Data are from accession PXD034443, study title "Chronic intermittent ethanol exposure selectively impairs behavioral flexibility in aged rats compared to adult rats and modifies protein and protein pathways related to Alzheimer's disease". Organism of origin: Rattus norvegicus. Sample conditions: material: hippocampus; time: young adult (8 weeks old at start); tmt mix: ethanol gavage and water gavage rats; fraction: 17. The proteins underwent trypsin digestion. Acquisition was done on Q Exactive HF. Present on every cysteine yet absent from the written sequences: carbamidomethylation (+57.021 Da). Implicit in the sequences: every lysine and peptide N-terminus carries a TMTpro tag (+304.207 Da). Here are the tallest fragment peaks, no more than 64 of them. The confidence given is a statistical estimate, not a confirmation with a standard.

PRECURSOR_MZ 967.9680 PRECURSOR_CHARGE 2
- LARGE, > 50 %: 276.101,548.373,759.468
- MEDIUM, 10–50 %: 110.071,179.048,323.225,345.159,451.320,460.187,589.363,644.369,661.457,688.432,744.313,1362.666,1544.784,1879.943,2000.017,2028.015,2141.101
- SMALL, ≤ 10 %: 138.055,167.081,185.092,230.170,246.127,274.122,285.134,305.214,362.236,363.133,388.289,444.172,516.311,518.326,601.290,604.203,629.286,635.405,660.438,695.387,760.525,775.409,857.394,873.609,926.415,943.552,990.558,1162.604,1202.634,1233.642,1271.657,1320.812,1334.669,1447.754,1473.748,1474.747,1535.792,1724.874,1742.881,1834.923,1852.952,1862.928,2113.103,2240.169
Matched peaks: y2 (276.10), b6 (759.47), b5 (688.43), b4 (589.36), y4 (460.19), y1 (179.05), b12 (1362.67), b3 (518.33), int CI (274.12), int CI-28 (246.13), b1 (362.24), cleaved tag (305.21), b11 (1202.63), y3 (363.13), a12 (1334.67), int PS (185.09), int PSSGD (444.17), a5 (660.44), int PS-18 (167.08), b8 (943.55), int PSSGDC (604.20)
Sequence: GGVAVAPSSGDCIPSPC
Estimated probability: 0.99
Modified residues: only the fixed ones
Monoisotopic mass: 1933.9198 Da
Mass error: +0.8 ppm
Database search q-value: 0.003
Protein: Brevican core protein (Bcan, P55068)
Specificity: one end was not made by the enzyme